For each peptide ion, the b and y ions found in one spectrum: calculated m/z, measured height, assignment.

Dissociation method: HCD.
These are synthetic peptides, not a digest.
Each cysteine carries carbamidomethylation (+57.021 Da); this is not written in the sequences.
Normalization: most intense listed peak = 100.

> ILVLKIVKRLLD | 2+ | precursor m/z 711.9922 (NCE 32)
    (134.045,20) (y1)
    (227.175,100) (b2)
    (326.244,49) (b3)
    (492.832,22) (y8(2+))
    (549.374,44) (y9(2+))
    (598.908,36) (y10(2+))
    (645.473,44) (b11(2+))
    (743.477,22) (y6)
    (856.561,88) (y7)
    (984.656,54) (y8)
    (1097.740,48) (y9)

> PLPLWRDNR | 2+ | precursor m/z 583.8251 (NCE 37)
    (175.119,84) (y1)
    (211.144,27) (b2)
    (289.162,100) (y2)
    (308.197,3) (b3)
    (404.189,5) (y3)
    (478.757,63) (y7(2+))
    (535.299,13) (y8(2+))
    (746.369,5) (y5)
    (878.488,49) (b7)
    (956.506,12) (y7)
    (992.531,5) (b8)

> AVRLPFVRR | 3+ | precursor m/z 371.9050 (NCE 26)
    (164.111,3) (b3(2+))
    (171.113,20) (b2)
    (175.119,100) (y1)
    (215.648,13) (y3(2+))
    (220.653,7) (b4(2+))
    (269.179,61) (b5(2+))
    (327.214,34) (b3)
    (331.220,12) (y2)
    (337.708,39) (y5(2+))
    (342.713,10) (b6(2+))
    (394.250,55) (y6(2+))
    (430.288,21) (y3)
    (440.298,73) (b4)
    (470.298,95) (b8(2+))
    (472.301,14) (y7(2+))
    (521.835,8) (y8(2+))
    (577.357,8) (y4)
    (674.410,6) (y5)
    (684.419,33) (b6)
    (783.488,9) (b7)

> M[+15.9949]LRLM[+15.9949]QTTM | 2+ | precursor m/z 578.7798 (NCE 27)
    (150.058,56) (y1)
    (251.106,100) (y2)
    (261.127,10) (b2)
    (352.154,9) (y3)
    (403.207,38) (b6(2+))
    (417.228,12) (b3)
    (453.730,54) (b7(2+))
    (480.212,10) (y4)
    (504.254,21) (b8(2+))
    (530.312,9) (b4)
    (677.347,44) (b5)
    (805.406,80) (b6)
    (896.433,8) (y7)
    (906.454,86) (b7)
    (1007.501,39) (b8)

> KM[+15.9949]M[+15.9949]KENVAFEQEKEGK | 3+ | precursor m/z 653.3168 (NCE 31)
    (147.113,11) (y1)
    (204.134,54) (y2)
    (276.138,8) (b2)
    (333.177,21) (y3)
    (359.690,5) (y6(2+))
    (397.680,16) (b6(2+))
    (423.173,9) (b3)
    (424.211,11) (y7(2+))
    (447.215,27) (b7(2+))
    (461.272,28) (y4)
    (482.733,42) (b8(2+))
    (497.746,37) (y8(2+))
    (533.264,22) (y9(2+))
    (551.268,4) (b4)
    (556.267,15) (b9(2+))
    (582.798,5) (y10(2+))
    (590.314,28) (y5)
    (620.789,10) (b10(2+))
    (639.820,3) (y11(2+))
    (680.311,6) (b5)
    (684.818,4) (b11(2+))
    (704.341,4) (y12(2+))
    (718.373,45) (y6)
    (749.339,9) (b12(2+))
    (768.389,7) (y13(2+))
    (794.354,9) (b6)
    (813.387,7) (b13(2+))
    (841.906,13) (y14(2+))
    (847.416,63) (y7)
    (877.908,14) (b14(2+))
    (893.422,6) (b7)
    (906.419,7) (b15(2+))
    (915.424,20) (y15(2+))
    (964.459,9) (b8)
    (994.484,100) (y8)
    (1065.521,52) (y9)
    (1111.527,3) (b9)
    (1164.589,4) (y10)

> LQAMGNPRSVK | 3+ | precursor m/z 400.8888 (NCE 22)
    (147.113,2) (y1)
    (242.150,16) (b2)
    (246.181,1) (y2)
    (293.687,1) (y5(2+))
    (313.187,2) (b3)
    (333.213,1) (y3)
    (350.709,1) (y6(2+))
    (379.219,6) (y7(2+))
    (444.740,12) (y8(2+))
    (480.258,100) (y9(2+))
    (501.249,1) (b5)
    (527.777,1) (b10(2+))
    (544.287,18) (y10(2+))
    (586.367,3) (y5)
    (700.410,1) (y6)
    (757.432,5) (y7)
    (888.472,1) (y8)
    (959.509,1) (y9)

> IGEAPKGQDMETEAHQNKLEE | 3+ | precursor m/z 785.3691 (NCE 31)
    (148.060,32) (y1)
    (171.113,51) (b2)
    (277.103,33) (y2)
    (300.155,81) (b3)
    (371.193,54) (b4)
    (390.187,15) (y3)
    (448.727,14) (b9(2+))
    (449.225,44) (y7(2+))
    (468.245,8) (b5)
    (484.743,33) (y8(2+))
    (514.247,6) (b10(2+))
    (518.282,17) (y4)
    (549.265,9) (y9(2+))
    (578.769,18) (b11(2+))
    (599.789,23) (y10(2+))
    (629.293,15) (b12(2+))
    (632.325,28) (y5)
    (653.362,7) (b7)
    (664.310,6) (y11(2+))
    (693.814,8) (b13(2+))
    (729.332,10) (b14(2+))
    (729.830,22) (y12(2+))
    (760.384,33) (y6)
    (781.420,11) (b8)
    (787.344,14) (y13(2+))
    (797.862,52) (b15(2+))
    (861.891,26) (b16(2+))
    (879.884,25) (y15(2+))
    (896.447,62) (b9)
    (897.442,66) (y7)
    (918.913,58) (b17(2+))
    (943.931,16) (y16(2+))
    (968.480,23) (y8)
    (982.960,67) (b18(2+))
    (992.457,100) (y17(2+))
    (1027.488,16) (b10)
    (1027.976,12) (y18(2+))
    (1039.502,35) (b19(2+))
    (1092.497,6) (y19(2+))
    (1097.522,9) (y9)
    (1104.024,9) (b20(2+))
    (1121.008,19) (y20(2+))
    (1156.530,22) (b11)
    (1198.570,18) (y10)
    (1257.578,7) (b12)
    (1327.612,8) (y11)
    (1386.621,7) (b13)
    (1457.658,13) (b14)
    (1458.653,15) (y12)

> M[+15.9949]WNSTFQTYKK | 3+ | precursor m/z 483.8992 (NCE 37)
    (147.113,61) (y1)
    (219.639,3) (y3(2+))
    (270.163,4) (y4(2+))
    (275.208,92) (y2)
    (334.122,96) (b2)
    (407.727,7) (y6(2+))
    (438.271,54) (y3)
    (448.165,47) (b3)
    (458.250,5) (y7(2+))
    (501.766,6) (y8(2+))
    (535.197,13) (b4)
    (539.319,100) (y4)
    (558.788,3) (y9(2+))
    (636.245,3) (b5)
    (667.377,46) (y5)
    (814.446,34) (y6)
    (915.493,13) (y7)
    (1002.525,10) (y8)
    (1116.568,3) (y9)

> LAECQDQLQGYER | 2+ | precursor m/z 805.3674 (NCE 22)
    (175.119,17) (y1)
    (185.128,19) (b2)
    (304.162,31) (y2)
    (314.171,16) (b3)
    (383.198,1) (y6(2+))
    (467.225,13) (y3)
    (474.202,13) (b4)
    (524.246,100) (y4)
    (568.770,2) (y9(2+))
    (602.260,14) (b5)
    (648.786,48) (y10(2+))
    (652.305,61) (y5)
    (713.307,59) (y11(2+))
    (717.287,16) (b6)
    (748.825,19) (y12(2+))
    (765.389,36) (y6)
    (845.346,14) (b7)
    (893.448,20) (y7)
    (958.430,16) (b8)
    (1008.474,30) (y8)
    (1086.488,20) (b9)
    (1136.533,19) (y9)
    (1143.510,3) (b10)
    (1296.564,17) (y10)
    (1306.573,6) (b11)
    (1425.606,7) (y11)
    (1435.616,4) (b12)

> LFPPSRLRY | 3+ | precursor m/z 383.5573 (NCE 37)
    (182.081,6) (y1)
    (261.160,5) (b2)
    (304.187,2) (y4(2+))
    (338.182,4) (y2)
    (347.703,5) (y5(2+))
    (396.230,82) (y6(2+))
    (444.756,100) (y7(2+))
    (451.266,9) (y3)
    (518.290,9) (y8(2+))
    (694.399,4) (y5)
    (791.452,19) (y6)

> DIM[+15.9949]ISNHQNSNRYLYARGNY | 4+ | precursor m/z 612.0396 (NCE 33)
    (182.081,53) (y1)
    (229.118,78) (b2)
    (296.124,1) (y2)
    (353.146,1) (y3)
    (372.177,3) (y6(2+))
    (376.154,56) (b3)
    (489.238,3) (b4)
    (509.247,4) (y4)
    (510.251,2) (y8(2+))
    (580.284,21) (y5)
    (585.948,60) (y14(3+))
    (588.301,6) (y9(2+))
    (623.963,26) (y15(3+))
    (645.323,8) (y10(2+))
    (652.974,89) (y16(3+))
    (688.839,24) (y11(2+))
    (690.668,90) (y17(3+))
    (739.680,100) (y18(3+))
    (743.347,25) (y6)
    (745.860,66) (y12(2+))
    (777.375,2) (y19(3+))
    (809.890,80) (y13(2+))
    (856.431,8) (y7)
    (878.419,42) (y14(2+))
    (935.441,21) (y15(2+))
    (978.957,76) (y16(2+))
    (1019.495,7) (y8)
    (1035.499,8) (y17(2+))

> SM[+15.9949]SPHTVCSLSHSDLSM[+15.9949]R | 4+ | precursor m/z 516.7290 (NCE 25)
    (175.119,3) (y1)
    (235.075,33) (b2)
    (278.613,3) (b5(2+))
    (322.107,4) (b3)
    (329.137,4) (b6(2+))
    (431.198,4) (y7(2+))
    (447.529,3) (b12(3+))
    (474.714,5) (y8(2+))
    (522.270,9) (y4)
    (549.252,65) (y14(3+))
    (574.772,10) (y10(2+))
    (581.603,23) (y15(3+))
    (610.614,100) (y16(3+))
    (637.297,11) (y5)
    (654.787,45) (y11(2+))
    (659.626,19) (y17(3+))
    (704.321,10) (y12(2+))
    (724.329,14) (y6)
    (754.845,17) (y13(2+))
    (823.375,4) (y14(2+))

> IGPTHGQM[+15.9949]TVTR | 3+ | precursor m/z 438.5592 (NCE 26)
    (171.113,8) (b2)
    (175.119,1) (y1)
    (238.645,1) (y4(2+))
    (253.640,1) (b5(2+))
    (276.167,2) (y2)
    (282.150,1) (b6(2+))
    (312.163,1) (y5(2+))
    (346.180,1) (b7(2+))
    (375.235,2) (y3)
    (376.192,4) (y6(2+))
    (404.703,1) (y7(2+))
    (419.697,1) (b8(2+))
    (470.221,1) (b9(2+))
    (473.232,13) (y8(2+))
    (476.283,4) (y4)
    (506.272,1) (b5)
    (519.755,1) (b10(2+))
    (523.756,4) (y9(2+))
    (570.279,1) (b11(2+))
    (572.282,32) (y10(2+))
    (600.793,100) (y11(2+))
    (623.318,2) (y5)
    (691.352,1) (b7)
    (751.377,1) (y6)
    (808.398,4) (y7)
    (945.457,1) (y8)
    (1046.505,1) (y9)